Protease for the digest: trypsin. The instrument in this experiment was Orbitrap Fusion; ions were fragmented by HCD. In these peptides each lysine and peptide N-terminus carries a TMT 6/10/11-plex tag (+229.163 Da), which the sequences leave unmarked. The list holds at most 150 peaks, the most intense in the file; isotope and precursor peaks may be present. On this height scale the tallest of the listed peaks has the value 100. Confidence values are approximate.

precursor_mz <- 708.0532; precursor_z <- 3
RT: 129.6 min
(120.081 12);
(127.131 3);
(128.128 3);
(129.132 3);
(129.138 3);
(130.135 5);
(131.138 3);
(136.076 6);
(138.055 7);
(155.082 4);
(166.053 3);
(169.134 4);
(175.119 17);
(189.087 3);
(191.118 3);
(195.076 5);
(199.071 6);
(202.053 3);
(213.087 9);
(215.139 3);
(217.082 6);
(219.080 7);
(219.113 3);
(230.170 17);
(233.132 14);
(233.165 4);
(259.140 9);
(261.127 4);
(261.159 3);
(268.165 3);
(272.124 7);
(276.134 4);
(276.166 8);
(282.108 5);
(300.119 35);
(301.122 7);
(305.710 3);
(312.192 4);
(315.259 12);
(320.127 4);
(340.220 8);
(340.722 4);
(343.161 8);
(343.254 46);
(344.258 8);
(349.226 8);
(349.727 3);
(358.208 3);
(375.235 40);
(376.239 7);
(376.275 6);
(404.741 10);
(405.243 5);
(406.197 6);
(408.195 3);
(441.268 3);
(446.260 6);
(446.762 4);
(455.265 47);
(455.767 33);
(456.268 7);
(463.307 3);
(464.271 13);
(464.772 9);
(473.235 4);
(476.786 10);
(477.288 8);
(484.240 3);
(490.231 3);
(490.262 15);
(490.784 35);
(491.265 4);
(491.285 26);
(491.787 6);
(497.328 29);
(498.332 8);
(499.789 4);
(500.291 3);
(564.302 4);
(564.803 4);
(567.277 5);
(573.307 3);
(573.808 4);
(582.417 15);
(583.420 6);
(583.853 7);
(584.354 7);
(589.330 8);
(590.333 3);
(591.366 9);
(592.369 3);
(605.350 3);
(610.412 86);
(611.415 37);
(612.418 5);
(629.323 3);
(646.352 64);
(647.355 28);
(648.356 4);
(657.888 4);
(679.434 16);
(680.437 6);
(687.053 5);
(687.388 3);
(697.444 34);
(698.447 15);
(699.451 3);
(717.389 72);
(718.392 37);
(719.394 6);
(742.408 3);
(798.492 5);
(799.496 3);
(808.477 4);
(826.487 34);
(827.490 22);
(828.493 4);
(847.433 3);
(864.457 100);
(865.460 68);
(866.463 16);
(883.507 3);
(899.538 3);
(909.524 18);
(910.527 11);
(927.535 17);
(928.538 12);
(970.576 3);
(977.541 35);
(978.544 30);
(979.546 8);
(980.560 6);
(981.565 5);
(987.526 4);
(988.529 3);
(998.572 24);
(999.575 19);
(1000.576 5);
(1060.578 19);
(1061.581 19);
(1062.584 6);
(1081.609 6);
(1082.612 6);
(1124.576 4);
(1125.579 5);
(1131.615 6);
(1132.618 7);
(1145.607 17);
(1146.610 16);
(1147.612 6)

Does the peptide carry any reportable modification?
Yes. The peptide carries the following: oxidation on M9.

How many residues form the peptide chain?
18 residues long.

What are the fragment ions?
864.46 y8+; 610.41 b4+; 717.39 y7+; 865.46 y8+ iso1; 646.35 y6+; 343.25 b1+; 375.24 y3+; 718.39 y7+ iso1; 611.42 b4+ iso1; 977.54 y9+; 826.49 b6+; 697.44 b5+; 978.54 y9+ iso1; 497.33 b3+; 647.36 y6+ iso1; 998.57 b8+; 827.49 b6+ iso1; 1060.58 y10-CH4SO+; 999.58 b8+ iso1; 1061.58 parent++; 909.52 b7-H2O+; 175.12 y1+; 927.54 b7+; 1145.61 b9+; 230.17 tag ion; 1146.61 b9+ iso1; 679.43 b5-H2O+; 866.46 y8+ iso2; 698.45 b5+ iso1; 490.26 y4+; 582.42 a4+; 233.13 M[Oxidation]I-CO internal; 120.08 immonium F; 315.26 a1+; 928.54 b7+ iso1; 910.53 b7-H2O+ iso1; 259.14 y2-NH3+; 498.33 b3+ iso1; 344.26 b1+ iso1; 343.16 AGVD internal; 589.33 y5+; 979.55 y9+ iso2; 276.17 y2+; 376.24 y3+ iso1; 272.12 GVD internal; 1132.62 y11-CH4SO+ iso1; 219.08 AM[Oxidation] internal; 1081.61 b9-CH4SO+; 1131.62 y11-CH4SO+; 1082.61 b9-CH4SO+ iso1; 217.08 SE internal; 719.39 y7+ iso2; 199.07 SE-H2O internal; 583.42 a4+ iso1; 1147.61 b9+ iso2; 680.44 b5-H2O+ iso1; 1125.58 y10+ iso1; 612.42 b4+ iso2; 798.49 a6+; 1000.58 b8+ iso2; 130.14 tag reporter; 1124.58 y10+; 648.36 y6+ iso2; 473.24 y4-NH3+; 276.13 FAG internal; 828.49 b6+ iso2; 155.08 PG internal; 491.27 y4+ iso1; 233.17 IF-CO internal; 261.13 M[Oxidation]I internal; 808.48 b6-H2O+; 320.13 TAM[Oxidation] internal; 970.58 a8+; 219.11 FA internal; 799.50 a6+ iso1; 189.09 SE-CO internal; 899.54 a7+; 191.12 FA-CO internal; 358.21 y3-NH3+; 484.24 PGISE internal; 408.20 M[Oxidation]IF internal; 129.14 tag reporter; 261.16 IF internal; 131.14 tag reporter; 127.13 tag reporter; 590.33 y5+ iso1; 128.13 tag reporter; 699.45 b5+ iso2; 847.43 y8-NH3+; 629.32 y6-NH3+; 129.13 tag reporter; 268.17 PGI internal

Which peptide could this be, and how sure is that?
LPGISETAM[Oxidation]IFAGVDVTR
Conf.: confident, 99%
Alternative assignments: -

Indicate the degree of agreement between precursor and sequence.
theoretical_mz=708.0520; error=+1.6 ppm.

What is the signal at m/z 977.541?
What appears at m/z 977.541 is y9+, namely the last 9 residues (IFAGVDVTR), charge 1+.

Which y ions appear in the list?
y1, y2, y3, y4, y5, y6, y7, y8, y9 and y10.

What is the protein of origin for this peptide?
Succinate dehydrogenase [ubiquinone] flavoprotein subunit, mitochondrial (SdhA, Q94523), residues 377 to 394.